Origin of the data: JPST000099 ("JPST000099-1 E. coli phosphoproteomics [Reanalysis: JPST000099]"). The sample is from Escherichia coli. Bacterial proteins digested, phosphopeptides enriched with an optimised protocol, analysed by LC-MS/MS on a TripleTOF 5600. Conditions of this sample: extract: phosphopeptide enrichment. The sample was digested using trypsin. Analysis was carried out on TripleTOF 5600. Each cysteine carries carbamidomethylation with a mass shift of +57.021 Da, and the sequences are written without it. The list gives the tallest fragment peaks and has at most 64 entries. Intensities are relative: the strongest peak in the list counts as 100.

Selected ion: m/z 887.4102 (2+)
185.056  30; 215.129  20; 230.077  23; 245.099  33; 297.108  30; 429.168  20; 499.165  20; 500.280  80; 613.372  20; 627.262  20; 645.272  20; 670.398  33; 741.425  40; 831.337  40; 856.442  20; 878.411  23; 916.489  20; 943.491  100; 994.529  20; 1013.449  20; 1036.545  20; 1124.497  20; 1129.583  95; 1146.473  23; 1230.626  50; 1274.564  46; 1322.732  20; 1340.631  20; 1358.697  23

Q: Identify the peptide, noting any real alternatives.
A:
  DGGWQTWSDAGLPVER	90%

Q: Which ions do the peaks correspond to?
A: 943.491 (y9); 1129.583 (y10); 500.280 (y4); 1230.626 (y11); 1274.564 (b12); 741.425 (y7); 831.337 (b7); 670.398 (y6); 230.077 (b3); 878.411 (parent-H2O^2+); 1358.697 (y12); 613.372 (y5); 627.262 (b6-H2O); 645.272 (b6); 856.442 (y8)

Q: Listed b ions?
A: b3, b6, b7 and b12.

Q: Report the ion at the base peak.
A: The signal at m/z 943.491 corresponds to y9, namely the last 9 residues (SDAGLPVER), charge 1+.

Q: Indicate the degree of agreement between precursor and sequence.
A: The calculated m/z is 887.4132, so the error is -3.4 ppm.

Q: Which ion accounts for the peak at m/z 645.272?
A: m/z 645.272 is b6: the first 6 residues (DGGWQT), charge 1+.